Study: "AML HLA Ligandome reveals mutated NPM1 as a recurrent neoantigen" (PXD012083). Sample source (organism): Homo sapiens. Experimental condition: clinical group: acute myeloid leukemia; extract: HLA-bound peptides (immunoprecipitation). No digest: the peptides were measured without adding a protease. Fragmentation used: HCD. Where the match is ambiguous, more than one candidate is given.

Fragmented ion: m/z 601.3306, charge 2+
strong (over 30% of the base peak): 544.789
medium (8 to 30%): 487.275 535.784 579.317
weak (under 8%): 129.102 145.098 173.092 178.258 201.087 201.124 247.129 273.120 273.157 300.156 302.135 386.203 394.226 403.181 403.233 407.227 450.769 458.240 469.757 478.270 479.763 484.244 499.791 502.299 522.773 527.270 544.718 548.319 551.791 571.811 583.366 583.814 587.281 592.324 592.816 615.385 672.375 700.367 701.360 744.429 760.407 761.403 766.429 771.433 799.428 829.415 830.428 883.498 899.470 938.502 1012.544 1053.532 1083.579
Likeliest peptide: TAEREIVRDI
Reliability: 0.99
Competing matches: none
Calculated monoisotopic mass: 1200.6463 Da; Intensity explained: 36%; Neutral mass: 1200.647 Da; Order not fixed by the main ion series: T1-A2
Fragment annotation: b9^2+ at 535.78 | b8^2+ at 478.27 | precursor-17^2+ at 592.82 | y7^2+ at 450.77 | y8-17 at 1012.54 | b2 at 173.09 | a2 at 145.10 | y6 at 744.43 | b7 at 799.43 | y5 at 615.39 | y3-17 at 386.20 | precursor-18^2+ at 592.32 | b6 at 700.37 | b8-17 at 938.50 | y2 at 247.13 | y7-17 at 883.50 | y4 at 502.30 | b4 at 458.24 | y3 at 403.23 | b9-17^2+ at 527.27 | b3 at 302.14 | b9-17 at 1053.53 | b5 at 587.28 | a6 at 672.38 | y9-17 at 1083.58 | b8-17^2+ at 469.76 | a7 at 771.43